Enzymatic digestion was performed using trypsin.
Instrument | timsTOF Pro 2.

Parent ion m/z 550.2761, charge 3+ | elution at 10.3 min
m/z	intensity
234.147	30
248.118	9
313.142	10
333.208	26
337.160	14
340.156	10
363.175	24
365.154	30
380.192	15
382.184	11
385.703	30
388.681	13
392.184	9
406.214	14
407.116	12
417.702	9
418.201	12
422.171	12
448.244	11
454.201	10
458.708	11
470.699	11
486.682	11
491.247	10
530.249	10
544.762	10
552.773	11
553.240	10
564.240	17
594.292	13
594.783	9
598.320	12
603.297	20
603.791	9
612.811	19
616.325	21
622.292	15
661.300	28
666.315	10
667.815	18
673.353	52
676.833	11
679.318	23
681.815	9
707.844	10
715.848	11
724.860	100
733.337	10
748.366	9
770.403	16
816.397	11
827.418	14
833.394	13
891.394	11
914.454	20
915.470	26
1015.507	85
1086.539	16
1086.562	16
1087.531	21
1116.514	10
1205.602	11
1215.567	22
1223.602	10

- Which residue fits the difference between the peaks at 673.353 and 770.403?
  The gap is 97.050, which matches proline (P), residue mass 97.053.

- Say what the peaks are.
  m/z 234.147: y(2)
m/z 333.208: y(3)
m/z 448.244: y(4)
m/z 616.325: y(6)
m/z 673.353: y(7)
m/z 770.403: y(8)
m/z 385.703: y(8)^2+
m/z 827.418: y(9)
m/z 914.454: y(10)
m/z 1015.507: y(11)
m/z 1086.539: y(12)
m/z 1223.602: y(13)
m/z 724.860: y(15)^2+
m/z 598.320: y(6)-H2O
m/z 1205.602: y(13)-H2O
m/z 603.297: y(13)-H2O^2+
m/z 603.791: y(13)-NH3^2+
m/z 667.815: y(14)-NH3^2+
m/z 715.848: y(15)-H2O^2+
m/z 337.160: int QHA
m/z 363.175: int PQH
m/z 622.292: int PQHATS

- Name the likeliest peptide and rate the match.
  {"TVPQHATSGPGPADVSK": "confident, 99%"}

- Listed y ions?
  y2, y3, y4, y6, y7, y8, y9, y10, y11, y12, y13 and y15.

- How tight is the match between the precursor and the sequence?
  Referenced to the computed m/z of 550.2812, the error is -9.2 ppm.

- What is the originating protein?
  Filamin-A (Flna, Q8BTM8), residues 2543 to 2559.

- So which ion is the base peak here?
  m/z 724.860, ion y(15)^2+, the last 15 residues (PQHATSGPGPADVSK), charge 2+.